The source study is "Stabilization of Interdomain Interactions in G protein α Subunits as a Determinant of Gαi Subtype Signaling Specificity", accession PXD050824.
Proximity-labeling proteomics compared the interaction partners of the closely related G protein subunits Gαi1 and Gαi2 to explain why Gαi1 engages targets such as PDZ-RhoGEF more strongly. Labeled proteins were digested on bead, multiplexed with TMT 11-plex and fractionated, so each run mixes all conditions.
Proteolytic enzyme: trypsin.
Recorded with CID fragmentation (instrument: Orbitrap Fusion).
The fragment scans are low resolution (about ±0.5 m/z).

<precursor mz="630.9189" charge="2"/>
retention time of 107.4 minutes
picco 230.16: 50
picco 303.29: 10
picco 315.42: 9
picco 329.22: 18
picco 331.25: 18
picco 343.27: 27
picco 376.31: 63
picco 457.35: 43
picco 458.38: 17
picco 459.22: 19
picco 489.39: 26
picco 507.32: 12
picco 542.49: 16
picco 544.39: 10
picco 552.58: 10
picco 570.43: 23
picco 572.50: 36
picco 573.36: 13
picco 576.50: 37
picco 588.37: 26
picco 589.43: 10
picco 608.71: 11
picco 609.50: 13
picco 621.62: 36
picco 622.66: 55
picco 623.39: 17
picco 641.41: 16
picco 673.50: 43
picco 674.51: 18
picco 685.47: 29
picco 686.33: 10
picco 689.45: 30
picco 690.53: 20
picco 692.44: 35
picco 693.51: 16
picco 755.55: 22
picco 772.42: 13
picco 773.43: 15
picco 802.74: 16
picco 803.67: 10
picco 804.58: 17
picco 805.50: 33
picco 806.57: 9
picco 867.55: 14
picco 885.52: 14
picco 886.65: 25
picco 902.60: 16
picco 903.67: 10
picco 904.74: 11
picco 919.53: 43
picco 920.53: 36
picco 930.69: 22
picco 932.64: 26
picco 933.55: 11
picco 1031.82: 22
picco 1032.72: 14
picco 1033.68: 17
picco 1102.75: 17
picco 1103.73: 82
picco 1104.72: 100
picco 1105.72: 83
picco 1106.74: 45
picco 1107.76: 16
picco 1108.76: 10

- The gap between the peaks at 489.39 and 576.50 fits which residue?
  That is a gap of 87.11, so it matches serine (S) (residue mass 87.03).

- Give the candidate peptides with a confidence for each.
  (+229.16)-TQILSIK(+229.16)
P(correct): 99%

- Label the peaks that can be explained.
  303.29: a1 | 331.25: b1 | 376.31: y1 | 459.22: b2 | 489.39: y2 | 544.39: a3 | 572.50: b3 | 573.36: b3 isotope | 576.50: y3 | 621.62: p-H2O^2+ | 685.47: b4 | 686.33: b4 isotope | 689.45: y4 | 755.55: b5-NH3 | 772.42: b5 | 867.55: b6-H2O | 885.52: b6 | 930.69: y6

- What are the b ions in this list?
  b1, b2, b3, b4, b5 and b6.

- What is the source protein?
  Interleukin-1 receptor accessory protein (IL1RAP, Q9NPH3), residues 313 to 319.